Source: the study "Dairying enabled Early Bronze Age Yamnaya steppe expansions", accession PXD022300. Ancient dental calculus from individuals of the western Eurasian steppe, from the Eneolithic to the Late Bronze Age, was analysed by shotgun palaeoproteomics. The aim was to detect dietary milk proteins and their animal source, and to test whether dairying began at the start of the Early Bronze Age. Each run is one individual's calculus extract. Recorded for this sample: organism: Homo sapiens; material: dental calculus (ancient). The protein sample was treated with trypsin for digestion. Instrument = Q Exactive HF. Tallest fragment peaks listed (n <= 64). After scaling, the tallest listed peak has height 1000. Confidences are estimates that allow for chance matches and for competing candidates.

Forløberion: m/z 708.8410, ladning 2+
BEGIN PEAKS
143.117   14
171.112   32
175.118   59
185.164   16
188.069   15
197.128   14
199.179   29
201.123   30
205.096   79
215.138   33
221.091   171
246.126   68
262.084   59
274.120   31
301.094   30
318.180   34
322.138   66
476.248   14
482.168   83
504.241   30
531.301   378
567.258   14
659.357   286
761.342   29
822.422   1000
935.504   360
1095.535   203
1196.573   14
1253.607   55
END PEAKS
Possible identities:
1) YGTC[Carbamidomethyl]IYQGRLW: 0.99
Modifications: carbamidomethylation on C4 | Precursor mass error: +1.3 ppm | Intensity explained: 89% | Neutral mass: 1415.667 Da | Stretches of unproven order: G8-R9
Assignments: y(1) 205.096, b(2) 221.091, C[Carbamidomethyl]I-CO internal 246.126, TC[Carbamidomethyl] internal 262.084, C[Carbamidomethyl]I internal 274.120, y(2) 318.180, b(3) 322.138, b(4) 482.168, y(4) 531.301, y(5) 659.357, y(6) 822.422, y(7) 935.504, y(8) 1095.535, y(9) 1196.573, y(10) 1253.607